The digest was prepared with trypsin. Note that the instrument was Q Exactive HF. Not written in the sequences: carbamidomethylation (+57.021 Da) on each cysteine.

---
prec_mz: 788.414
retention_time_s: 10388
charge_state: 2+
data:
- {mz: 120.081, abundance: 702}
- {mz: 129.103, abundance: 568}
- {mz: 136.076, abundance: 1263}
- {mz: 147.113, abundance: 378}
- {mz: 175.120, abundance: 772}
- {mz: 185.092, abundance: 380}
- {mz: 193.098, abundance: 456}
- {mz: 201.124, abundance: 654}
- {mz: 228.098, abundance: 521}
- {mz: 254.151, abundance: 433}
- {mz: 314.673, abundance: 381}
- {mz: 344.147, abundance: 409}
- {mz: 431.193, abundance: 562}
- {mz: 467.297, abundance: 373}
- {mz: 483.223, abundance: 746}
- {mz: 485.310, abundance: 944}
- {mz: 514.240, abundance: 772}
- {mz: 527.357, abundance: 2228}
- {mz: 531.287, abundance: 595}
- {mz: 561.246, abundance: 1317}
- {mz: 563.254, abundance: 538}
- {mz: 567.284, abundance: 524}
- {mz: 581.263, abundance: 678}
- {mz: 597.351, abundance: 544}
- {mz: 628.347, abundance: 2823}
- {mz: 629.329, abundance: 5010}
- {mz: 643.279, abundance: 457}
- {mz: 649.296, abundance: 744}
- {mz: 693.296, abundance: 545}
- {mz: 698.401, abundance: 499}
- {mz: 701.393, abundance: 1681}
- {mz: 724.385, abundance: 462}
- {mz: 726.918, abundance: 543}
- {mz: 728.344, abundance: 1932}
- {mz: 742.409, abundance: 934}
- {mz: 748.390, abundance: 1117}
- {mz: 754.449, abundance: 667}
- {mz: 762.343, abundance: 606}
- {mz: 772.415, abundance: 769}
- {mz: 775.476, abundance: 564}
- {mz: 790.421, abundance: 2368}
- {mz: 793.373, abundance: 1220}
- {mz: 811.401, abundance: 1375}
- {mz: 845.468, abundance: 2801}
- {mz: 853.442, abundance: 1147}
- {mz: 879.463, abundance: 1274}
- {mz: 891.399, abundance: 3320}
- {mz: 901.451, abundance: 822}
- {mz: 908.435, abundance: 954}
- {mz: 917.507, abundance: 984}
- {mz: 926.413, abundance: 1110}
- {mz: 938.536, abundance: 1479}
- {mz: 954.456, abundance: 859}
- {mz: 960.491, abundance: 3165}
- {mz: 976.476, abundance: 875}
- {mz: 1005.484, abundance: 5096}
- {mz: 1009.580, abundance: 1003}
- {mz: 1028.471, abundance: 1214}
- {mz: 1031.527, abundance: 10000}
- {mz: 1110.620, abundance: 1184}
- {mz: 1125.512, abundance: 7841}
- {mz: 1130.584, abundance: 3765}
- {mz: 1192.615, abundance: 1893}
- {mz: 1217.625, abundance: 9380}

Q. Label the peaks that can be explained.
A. 175.12 = y1 +R, 597.35 = y5, 698.40 = y6 +T, 845.47 = y7 +F, 960.49 = y8 +D, 1031.53 = y9 +A, 1130.58 = y10 +V, 1217.63 = y11 +S, 228.10 = b3-H2O, 120.08 = imm F

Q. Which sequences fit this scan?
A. GTSLSVADFTHALTR
Chance of being right: 0.99
Other contenders: n/a

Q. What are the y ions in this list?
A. y1, y5, y6, y7, y8, y9, y10 and y11.

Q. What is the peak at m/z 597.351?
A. The identity of the m/z 597.351 peak is y5: the last 5 residues (HALTR), charge 1+.

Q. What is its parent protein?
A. Uncharacterized protein (TGRH88_052850, A0A7J6JWE2, Toxoplasma gondii), residues 196 to 210.